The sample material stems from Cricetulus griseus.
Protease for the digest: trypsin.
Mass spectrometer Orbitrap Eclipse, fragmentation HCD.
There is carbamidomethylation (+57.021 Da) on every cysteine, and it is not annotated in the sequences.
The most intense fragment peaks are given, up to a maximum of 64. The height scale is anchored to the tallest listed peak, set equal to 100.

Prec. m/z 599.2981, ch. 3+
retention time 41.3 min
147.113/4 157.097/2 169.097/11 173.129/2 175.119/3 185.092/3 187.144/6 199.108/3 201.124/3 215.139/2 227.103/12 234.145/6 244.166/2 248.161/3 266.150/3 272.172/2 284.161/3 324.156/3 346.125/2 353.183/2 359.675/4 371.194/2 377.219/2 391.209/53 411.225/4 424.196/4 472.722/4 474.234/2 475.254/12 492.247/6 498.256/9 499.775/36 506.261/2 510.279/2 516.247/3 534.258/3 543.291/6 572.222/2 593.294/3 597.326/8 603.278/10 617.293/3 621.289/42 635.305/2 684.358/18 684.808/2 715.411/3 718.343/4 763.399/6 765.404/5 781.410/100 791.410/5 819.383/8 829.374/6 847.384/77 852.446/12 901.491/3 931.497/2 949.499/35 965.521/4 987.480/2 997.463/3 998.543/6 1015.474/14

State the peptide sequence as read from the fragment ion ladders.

The precursor has m/z 599.2981 and charge 3+, which gives a neutral mass of 1794.872 Da.

The y-ion series, read from the C-terminus, with a start of 19.018 (water plus a proton):
y1 147.113: +128.095 = K
y2 248.161: +101.048 = T
y3 411.225: +163.064 = Y
y4 498.256: +87.031 = S
y5 597.326: +99.070 = V
y6 684.358: +87.032 = S
y7 781.410: +97.052 = P
y8 852.446: +71.036 = A
y9 949.499: +97.053 = P
What remains between the final y ion and the whole peptide (MH+)? 846.38 = unidentified residues

Starting from a proton (1.007), the b series reads from the N-terminus:
b ion 377.219: +376.212 = unidentified residues
b ion 492.247: +115.028 = D
b ion 621.289: +129.042 = E
b ion 718.343: +97.054 = P
b ion 847.384: +129.041 = E
b ion 1015.474: +168.090 = a gap that fits A + P (order open)

What the steps support is (376.212 Da)DEPEPAPSVSYTK; they leave the rest open.

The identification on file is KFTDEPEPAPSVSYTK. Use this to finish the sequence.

376.212 Da is KFT, whose residues add up to 376.211.
Peptide mass: 1794.868 Da (calculated).

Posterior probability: 99%
Marked peaks: y7 at 781.410, b7 at 847.384, y7++ at 391.209, b5 at 621.289, y9 at 949.499, y6 at 684.358, b9 at 1015.474, y9++ at 475.254, y8 at 852.446, internal-EP at 227.103, internal-PA at 169.097, b5-H2O at 603.278, y4 at 498.256, y5 at 597.326, b7-H2O at 829.374, b4 at 492.247, y7-H2O at 763.399, b8++ at 472.722, b6 at 718.343, y1 at 147.113, y3 at 411.225, b6++ at 359.675, b7++ at 424.196, internal-EP-CO at 199.108, internal-PS at 185.092, y2 at 248.161, b9-H2O at 997.463, internal-PSV at 284.161, internal-PEP at 324.156, internal-PAP at 266.150, p-H2O+++ at 593.294, internal-PSVSY at 534.258, internal-TDE at 346.125, internal-PAPS at 353.183, y9-H2O at 931.497, b4-H2O at 474.234, a9 at 987.480, b3 at 377.219, internal-PSVSYT at 635.305, internal-PSVS at 371.194, internal-PS-CO at 157.097